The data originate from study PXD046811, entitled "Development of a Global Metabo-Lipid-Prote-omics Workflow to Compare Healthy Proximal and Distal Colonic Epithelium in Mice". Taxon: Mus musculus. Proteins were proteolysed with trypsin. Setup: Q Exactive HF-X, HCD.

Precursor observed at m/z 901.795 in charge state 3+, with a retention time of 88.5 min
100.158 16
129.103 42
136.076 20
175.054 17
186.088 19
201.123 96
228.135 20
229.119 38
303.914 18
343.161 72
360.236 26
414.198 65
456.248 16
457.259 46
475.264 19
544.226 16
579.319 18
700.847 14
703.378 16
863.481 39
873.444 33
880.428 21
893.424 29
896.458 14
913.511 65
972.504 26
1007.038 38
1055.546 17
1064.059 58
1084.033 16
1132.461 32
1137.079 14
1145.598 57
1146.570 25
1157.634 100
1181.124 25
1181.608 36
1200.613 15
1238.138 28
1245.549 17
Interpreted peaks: 360.236 -> y(3); 475.264 -> y(4); 703.378 -> y(6); 913.511 -> y(8); 457.259 -> y(8)++; 1157.634 -> y(10); 579.319 -> y(10)++; 863.481 -> y(15)++; 1007.038 -> y(18)++; 1064.059 -> y(19)++; 1145.598 -> y(20)++; 1238.138 -> y(22)++; 229.119 -> b(2); 343.161 -> b(3); 414.198 -> b(4); 1055.546 -> y(19)-NH3++; 1137.079 -> y(20)-NH3++; 201.123 -> a(2); 186.088 -> internal NA; 228.135 -> internal IN; 456.248 -> internal PTEK; 136.076 -> immonium Y
Rank 1: DINAYNGETPTEKLPFPIIDDKGR - high
Modifications: none; Theoretical neutral mass: 2702.3552 Da; Share of listed intensity explained: 68%; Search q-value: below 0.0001; Protein: Peroxiredoxin-6 (Prdx6, O08709); Order not shown by the fragments: D1-I2, G7-T9, P10-L14, P15-F16, P17-I18, I19-D20, K22-R24